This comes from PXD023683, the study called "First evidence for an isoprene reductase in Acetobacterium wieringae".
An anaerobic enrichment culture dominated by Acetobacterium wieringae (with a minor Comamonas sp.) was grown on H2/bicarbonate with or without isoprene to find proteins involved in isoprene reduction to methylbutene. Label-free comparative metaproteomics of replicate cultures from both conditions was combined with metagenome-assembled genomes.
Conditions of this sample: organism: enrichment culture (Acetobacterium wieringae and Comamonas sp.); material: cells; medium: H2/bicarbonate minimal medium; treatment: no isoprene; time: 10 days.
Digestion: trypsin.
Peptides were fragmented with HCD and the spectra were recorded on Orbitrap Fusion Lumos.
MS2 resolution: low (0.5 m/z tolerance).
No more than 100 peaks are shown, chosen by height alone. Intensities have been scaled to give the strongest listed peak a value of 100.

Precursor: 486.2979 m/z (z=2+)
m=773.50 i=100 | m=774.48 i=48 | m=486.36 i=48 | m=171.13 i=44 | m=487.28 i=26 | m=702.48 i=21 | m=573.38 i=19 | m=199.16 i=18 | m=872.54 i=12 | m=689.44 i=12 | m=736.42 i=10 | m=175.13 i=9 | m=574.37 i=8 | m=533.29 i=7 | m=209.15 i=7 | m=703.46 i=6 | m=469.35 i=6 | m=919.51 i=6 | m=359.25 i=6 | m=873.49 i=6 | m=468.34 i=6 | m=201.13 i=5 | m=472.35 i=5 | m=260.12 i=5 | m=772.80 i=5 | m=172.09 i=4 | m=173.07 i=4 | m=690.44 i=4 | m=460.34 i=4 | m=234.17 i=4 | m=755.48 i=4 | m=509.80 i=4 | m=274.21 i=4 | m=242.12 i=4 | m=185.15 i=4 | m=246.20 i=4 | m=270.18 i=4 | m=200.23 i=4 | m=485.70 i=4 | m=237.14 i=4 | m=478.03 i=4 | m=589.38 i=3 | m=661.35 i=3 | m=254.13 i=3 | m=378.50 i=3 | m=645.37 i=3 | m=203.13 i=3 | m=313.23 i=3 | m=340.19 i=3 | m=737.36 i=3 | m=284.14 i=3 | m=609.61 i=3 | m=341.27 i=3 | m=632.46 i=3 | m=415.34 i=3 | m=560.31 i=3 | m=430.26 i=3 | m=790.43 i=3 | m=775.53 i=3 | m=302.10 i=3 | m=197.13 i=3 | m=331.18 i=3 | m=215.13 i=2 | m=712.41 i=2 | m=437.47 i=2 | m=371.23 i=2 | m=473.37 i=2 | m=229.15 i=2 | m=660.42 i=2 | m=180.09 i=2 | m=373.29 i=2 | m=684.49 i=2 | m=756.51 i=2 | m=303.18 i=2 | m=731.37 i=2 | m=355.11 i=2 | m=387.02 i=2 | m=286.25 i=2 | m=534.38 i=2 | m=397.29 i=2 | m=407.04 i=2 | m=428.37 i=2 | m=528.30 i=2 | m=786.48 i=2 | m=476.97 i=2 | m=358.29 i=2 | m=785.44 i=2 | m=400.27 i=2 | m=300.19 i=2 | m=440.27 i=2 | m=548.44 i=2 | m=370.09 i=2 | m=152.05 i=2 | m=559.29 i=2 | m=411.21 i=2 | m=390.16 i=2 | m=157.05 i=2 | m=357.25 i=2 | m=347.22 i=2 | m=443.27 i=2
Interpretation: VVAETLIAR
Confidence in the match: 99%
Mods: none; Elemental formula: C43H78N12O13; Calculated mass: 970.5811 Da; Backbone bonds with an ion: 8 of 8; Precursor neutral mass: 970.581 Da; Order not fixed by the main ion series: none
Peak assignments: 171.13 -> a2, 175.13 -> y1, 199.16 -> b2, 229.15 -> y2-NH3, 246.20 -> y2, 270.18 -> b3, 359.25 -> y3, 472.35 -> y4, 573.38 -> y5, 574.37 -> y5 isotope, 702.48 -> y6, 703.46 -> y6 isotope, 755.48 -> y7-H2O, 773.50 -> y7, 774.48 -> y7 isotope, 872.54 -> y8, 873.49 -> y8 isotope